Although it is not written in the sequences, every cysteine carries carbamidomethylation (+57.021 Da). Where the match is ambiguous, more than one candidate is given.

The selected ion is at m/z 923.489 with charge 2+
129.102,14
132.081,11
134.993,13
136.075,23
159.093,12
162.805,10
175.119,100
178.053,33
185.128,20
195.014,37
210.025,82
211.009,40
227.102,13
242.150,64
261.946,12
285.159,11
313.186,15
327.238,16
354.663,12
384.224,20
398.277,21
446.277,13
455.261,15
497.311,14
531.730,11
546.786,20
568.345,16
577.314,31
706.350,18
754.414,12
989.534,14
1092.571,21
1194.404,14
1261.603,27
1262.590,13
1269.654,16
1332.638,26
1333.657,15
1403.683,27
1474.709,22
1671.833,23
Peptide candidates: {"LAGLAAAADVMREMGLTR": "99%"}
Intensity explained: 51%; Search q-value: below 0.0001; Observed mass: 1844.963 Da; Residues the ladder does not order: L1-A2, L4-A6, A8-D9, V10-R12, G15-T17
Peak labels: 175.119 is y1; 185.128 is b2; 242.150 is b3; 313.186 is internal-AGLA; 446.277 is y4; 497.311 is b6; 546.786 is y9 2+; 568.345 is b7; 577.314 is y5; 706.350 is y6; 754.414 is b9; 1092.571 is y9; 1261.603 is y11-NH3; 1269.654 is b13; 1332.638 is y12-NH3; 1403.683 is y13-NH3; 1474.709 is y14-NH3; 1671.833 is b17

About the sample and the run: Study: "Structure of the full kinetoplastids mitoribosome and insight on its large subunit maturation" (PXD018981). Species in the dataset: Leishmania tarentolae and Trypanosoma cruzi cruzi. Proteins precipitated in cold ammonium acetate/methanol, digested with trypsin, analysed by nanoLC-MS/MS on a Q Exactive Plus with EASY-nanoLC 1000, label-free. The proteins were cleaved with trypsin. Dissociation method: HCD.